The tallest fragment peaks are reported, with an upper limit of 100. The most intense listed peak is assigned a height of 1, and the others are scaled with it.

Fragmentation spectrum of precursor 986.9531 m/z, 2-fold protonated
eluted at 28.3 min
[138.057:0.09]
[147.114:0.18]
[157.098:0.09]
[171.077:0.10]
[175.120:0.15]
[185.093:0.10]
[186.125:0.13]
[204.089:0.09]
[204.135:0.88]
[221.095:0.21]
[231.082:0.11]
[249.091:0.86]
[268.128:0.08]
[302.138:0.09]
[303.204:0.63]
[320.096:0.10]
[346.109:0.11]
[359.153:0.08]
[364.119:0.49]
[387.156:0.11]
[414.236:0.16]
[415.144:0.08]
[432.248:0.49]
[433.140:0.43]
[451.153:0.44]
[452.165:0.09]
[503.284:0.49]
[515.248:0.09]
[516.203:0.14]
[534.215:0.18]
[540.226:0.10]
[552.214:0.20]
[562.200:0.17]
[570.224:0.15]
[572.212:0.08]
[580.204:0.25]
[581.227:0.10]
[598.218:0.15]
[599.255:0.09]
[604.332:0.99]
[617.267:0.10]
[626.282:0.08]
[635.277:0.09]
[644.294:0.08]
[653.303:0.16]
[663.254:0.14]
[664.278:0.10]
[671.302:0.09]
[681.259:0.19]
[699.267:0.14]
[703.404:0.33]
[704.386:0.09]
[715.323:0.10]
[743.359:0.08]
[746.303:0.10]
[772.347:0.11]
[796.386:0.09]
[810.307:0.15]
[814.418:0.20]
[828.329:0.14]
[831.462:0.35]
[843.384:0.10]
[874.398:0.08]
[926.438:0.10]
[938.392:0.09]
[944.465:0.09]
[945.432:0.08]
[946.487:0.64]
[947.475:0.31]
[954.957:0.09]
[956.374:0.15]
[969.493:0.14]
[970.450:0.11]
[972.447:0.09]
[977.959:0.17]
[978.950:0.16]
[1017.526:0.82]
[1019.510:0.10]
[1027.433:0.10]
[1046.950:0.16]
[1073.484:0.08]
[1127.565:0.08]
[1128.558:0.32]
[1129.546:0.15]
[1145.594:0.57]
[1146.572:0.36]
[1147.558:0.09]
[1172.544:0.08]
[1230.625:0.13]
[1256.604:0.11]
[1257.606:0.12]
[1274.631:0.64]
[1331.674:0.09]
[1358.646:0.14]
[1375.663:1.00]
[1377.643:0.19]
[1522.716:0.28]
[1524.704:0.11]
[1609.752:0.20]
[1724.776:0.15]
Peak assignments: y1 (147.11), internal VG (157.10), b2-CH4SO (185.09), y2-H2O (186.13), y2 (204.14), a2 (221.10), b2-H2O (231.08), b2 (249.09), internal TAE (302.14), y3 (303.20), b3-H2O (346.11), b3 (364.12), y4-H2O (414.24), y4 (432.25), b4-H2O (433.14), b4 (451.15), y5 (503.28), a5 (570.22), b5-H2O (580.20), b5 (598.22), y6 (604.33), b6-H2O (681.26), b6 (699.27), y7 (703.40), y15-H2O²⁺ (796.39), b7-H2O (810.31), y8 (831.46), y9 (946.49), b8 (956.37), y10 (1017.53), y11-H2O (1127.57), y11-NH3 (1128.56), y11 (1145.59), y12-H2O (1256.60), y12-NH3 (1257.61), y12 (1274.63), y13-NH3 (1358.65), y13 (1375.66), y15 (1609.75)
Best hit: M(ox)TDSFTEQADQVTAEVGK - confident
PTMs: oxidation on M1
Formula: C81H129N21O34S
Monoisotopic mass: 1971.8732 Da
Error: +9.4 ppm
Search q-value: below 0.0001
Source protein: Dihydropteridine reductase (QDPR, P09417)
Species: Homo sapiens
Order not fixed by the main ion series: M1-T2

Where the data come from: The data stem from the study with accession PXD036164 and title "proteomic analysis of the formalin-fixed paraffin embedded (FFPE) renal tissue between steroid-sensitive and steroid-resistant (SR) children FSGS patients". Source species: Homo sapiens. Sample conditions: material: kidney biopsy, formalin-fixed paraffin-embedded; clinical group: focal segmental glomerulosclerosis (children). The protease here was trypsin. The instrument was Q Exactive HF, and the fragmentation method was HCD.